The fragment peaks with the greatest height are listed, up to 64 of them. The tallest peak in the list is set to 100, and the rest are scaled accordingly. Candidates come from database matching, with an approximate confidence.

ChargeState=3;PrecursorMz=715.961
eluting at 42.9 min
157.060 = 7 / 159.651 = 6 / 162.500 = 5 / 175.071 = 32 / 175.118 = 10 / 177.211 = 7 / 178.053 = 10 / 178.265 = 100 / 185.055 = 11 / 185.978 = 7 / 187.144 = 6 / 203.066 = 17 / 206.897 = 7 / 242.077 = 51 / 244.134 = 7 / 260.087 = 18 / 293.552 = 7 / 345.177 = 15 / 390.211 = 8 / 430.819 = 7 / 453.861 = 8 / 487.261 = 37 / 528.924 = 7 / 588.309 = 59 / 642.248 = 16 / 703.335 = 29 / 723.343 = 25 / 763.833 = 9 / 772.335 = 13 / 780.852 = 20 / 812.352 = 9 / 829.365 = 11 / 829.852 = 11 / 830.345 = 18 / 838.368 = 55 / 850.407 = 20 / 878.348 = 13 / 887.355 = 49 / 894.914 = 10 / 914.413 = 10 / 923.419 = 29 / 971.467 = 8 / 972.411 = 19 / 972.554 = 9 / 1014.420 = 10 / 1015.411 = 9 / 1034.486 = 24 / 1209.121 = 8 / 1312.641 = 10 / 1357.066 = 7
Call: DSGLDDGRES[Phospho]PSFDTPSQR - 95%
Mods: phosphorylation on S10 | Elemental formula: C83H129N26O39P | Monoisotopic mass: 2144.8648 Da | Intensity explained: 63% | Source protein: Anion exchange protein (SLC4A10, A0A2I3LMU0) | Residues: 91-109 | Observed mass: 2144.861 Da | Residues whose order the peaks leave open: D1-S2, G7-S10, P11-S12, S17-Q18
Explained peaks:
175.071,a2
175.118,y1
185.055,b2-H2O
203.066,b2
242.077,b3-H2O
244.134,y4²⁺
260.087,b3
390.211,y3
487.261,y4
588.309,y5
703.335,y6
723.343,y13-H3PO4²⁺
772.335,y13²⁺
780.852,y14-H3PO4²⁺
838.368,y15-H3PO4²⁺
850.407,y7
878.348,y15-H2O²⁺
887.355,y15²⁺
894.914,y16-H3PO4²⁺
923.419,y17-H3PO4²⁺
972.411,y17²⁺
1014.420,b10-H3PO4
1034.486,y9

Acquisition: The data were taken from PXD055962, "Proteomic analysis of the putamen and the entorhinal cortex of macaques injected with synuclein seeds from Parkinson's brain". Sample details: organism: Papio (baboon). Proteins were cut into peptides with trypsin. These are HCD spectra acquired on Orbitrap Fusion Lumos.